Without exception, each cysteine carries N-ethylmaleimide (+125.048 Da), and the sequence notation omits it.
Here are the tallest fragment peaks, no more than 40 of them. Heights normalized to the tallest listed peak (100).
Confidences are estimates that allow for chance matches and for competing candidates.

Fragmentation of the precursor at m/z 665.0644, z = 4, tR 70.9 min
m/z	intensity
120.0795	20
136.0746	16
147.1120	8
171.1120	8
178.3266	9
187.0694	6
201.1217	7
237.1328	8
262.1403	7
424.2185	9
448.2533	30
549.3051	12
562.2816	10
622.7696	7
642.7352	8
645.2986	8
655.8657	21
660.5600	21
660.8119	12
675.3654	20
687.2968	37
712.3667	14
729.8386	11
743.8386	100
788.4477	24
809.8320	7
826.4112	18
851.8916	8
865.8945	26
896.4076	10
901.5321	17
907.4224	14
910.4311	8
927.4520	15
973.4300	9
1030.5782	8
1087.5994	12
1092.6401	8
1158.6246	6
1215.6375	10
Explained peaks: imm. F at 120.08; imm. Y at 136.07; y1+ at 147.11; internal-HV at 237.13; y4+ at 448.25; y5+ at 549.31; b12++ at 622.77; b6+ at 645.30; p-H2O++++ at 660.56; p-NH3++++ at 660.81; b13++ at 687.30; y6+ at 712.37; b14++ at 743.84; y7+ at 826.41; b16++ at 865.89; b17-H2O++ at 907.42; y8-NH3+ at 910.43; y8+ at 927.45; b18++ at 973.43
Plausible peptides:
1. SAYSHVGSNGHFELPFTNYTPGFK (probable)
Modifications: none
Mass error: -2.3 ppm
Explained intensity: 63%
Backbone bonds with an ion: 10 of 23
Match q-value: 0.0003
Precursor neutral mass: 2656.228 Da
Order not fixed by the main ion series: S1-V6, G7-F12, P15-F16, P21-F23

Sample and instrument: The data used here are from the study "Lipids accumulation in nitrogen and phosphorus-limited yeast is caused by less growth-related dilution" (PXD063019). Species in the dataset: Yarrowia lipolytica and Rhodotorula toruloides. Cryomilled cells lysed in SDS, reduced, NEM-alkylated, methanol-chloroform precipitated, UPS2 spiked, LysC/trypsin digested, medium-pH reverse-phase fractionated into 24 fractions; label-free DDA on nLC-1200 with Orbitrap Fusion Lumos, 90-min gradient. Recorded for this sample: strain: IFO0880; material: cells; method: label-free data-dependent acquisition, Orbitrap Fusion Lumos. Proteins were digested with trypsin. Fragmentation was done with HCD.